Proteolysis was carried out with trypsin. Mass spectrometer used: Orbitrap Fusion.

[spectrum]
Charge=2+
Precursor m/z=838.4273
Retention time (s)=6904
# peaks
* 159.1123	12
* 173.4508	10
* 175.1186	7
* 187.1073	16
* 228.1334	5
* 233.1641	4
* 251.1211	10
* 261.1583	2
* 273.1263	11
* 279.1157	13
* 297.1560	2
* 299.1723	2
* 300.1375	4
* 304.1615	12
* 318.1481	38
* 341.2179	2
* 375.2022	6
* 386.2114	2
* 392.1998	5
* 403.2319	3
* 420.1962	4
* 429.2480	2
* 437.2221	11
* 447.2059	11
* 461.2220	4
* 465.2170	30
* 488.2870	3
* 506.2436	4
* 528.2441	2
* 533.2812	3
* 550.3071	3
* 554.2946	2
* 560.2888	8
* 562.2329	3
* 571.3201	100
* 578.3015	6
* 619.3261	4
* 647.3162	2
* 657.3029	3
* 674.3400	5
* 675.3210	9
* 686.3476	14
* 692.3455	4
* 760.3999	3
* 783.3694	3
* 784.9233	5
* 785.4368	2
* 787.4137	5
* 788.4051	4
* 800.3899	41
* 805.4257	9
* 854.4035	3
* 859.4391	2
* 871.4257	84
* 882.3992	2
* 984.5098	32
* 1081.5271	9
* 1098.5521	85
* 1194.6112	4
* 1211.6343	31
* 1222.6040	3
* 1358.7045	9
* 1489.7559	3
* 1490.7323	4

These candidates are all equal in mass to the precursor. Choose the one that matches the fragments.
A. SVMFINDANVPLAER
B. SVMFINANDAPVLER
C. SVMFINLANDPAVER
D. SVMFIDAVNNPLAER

Option: C; peptide: SVMFINLANDPAVER.

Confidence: high
Ion assignments: a2+ 159.1123; y1+ 175.1186; b2+ 187.1073; internal IN 228.1334; internal FI-CO 233.1641; internal MF-CO 251.1211; internal FI 261.1583; internal MF 279.1157; internal NLA 299.1723; b3-H2O+ 300.1375; y2+ 304.1615; b3+ 318.1481; internal INL 341.2179; internal FIN 375.2022; internal MFI 392.1998; y3+ 403.2319; a4+ 437.2221; b4-H2O+ 447.2059; b4+ 465.2170; internal FINL 488.2870; internal MFIN 506.2436; a5+ 550.3071; y5-NH3+ 554.2946; b5-H2O+ 560.2888; y5+ 571.3201; b5+ 578.3015; b6-NH3+ 675.3210; y6+ 686.3476; b6+ 692.3455; y7-NH3+ 783.3694; b7-H2O+ 787.4137; b7-NH3+ 788.4051; y7+ 800.3899; b7+ 805.4257; y8-NH3+ 854.4035; b8-NH3+ 859.4391; y8+ 871.4257; y9+ 984.5098; y10-NH3+ 1081.5271; y10+ 1098.5521; y11-NH3+ 1194.6112; y11+ 1211.6343; y12+ 1358.7045; y13+ 1489.7559